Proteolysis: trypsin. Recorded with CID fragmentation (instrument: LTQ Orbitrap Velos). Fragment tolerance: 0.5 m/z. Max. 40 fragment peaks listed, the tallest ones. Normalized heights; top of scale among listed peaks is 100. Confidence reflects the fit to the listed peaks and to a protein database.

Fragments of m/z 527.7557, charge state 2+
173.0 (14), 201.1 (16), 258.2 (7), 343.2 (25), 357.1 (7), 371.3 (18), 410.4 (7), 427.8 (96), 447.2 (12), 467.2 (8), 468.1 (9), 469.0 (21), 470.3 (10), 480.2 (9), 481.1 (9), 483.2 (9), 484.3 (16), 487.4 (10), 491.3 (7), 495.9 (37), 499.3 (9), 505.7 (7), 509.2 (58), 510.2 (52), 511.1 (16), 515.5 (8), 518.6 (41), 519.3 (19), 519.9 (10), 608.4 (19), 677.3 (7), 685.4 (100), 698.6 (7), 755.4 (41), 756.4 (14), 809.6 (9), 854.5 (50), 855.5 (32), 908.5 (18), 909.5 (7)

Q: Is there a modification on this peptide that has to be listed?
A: Yes, the following: oxidation on M4 and oxidation on M7.

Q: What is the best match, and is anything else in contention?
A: SIVM[Oxidation]QWM[Oxidation]K [98%]

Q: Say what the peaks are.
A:
- 201.1: b2
- 427.8: y6(2+)
- 447.2: b4
- 480.2: y3
- 484.3: y7(2+)
- 518.6: prec-H2O(2+)
- 608.4: y4
- 755.4: y5
- 756.4: y5 isotope
- 854.5: y6
- 855.5: y6 isotope
- 908.5: b7
- 909.5: b7 isotope

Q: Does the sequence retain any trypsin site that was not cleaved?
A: The peptide contains none.

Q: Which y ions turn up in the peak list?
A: y3, y4, y5, y6 and y7.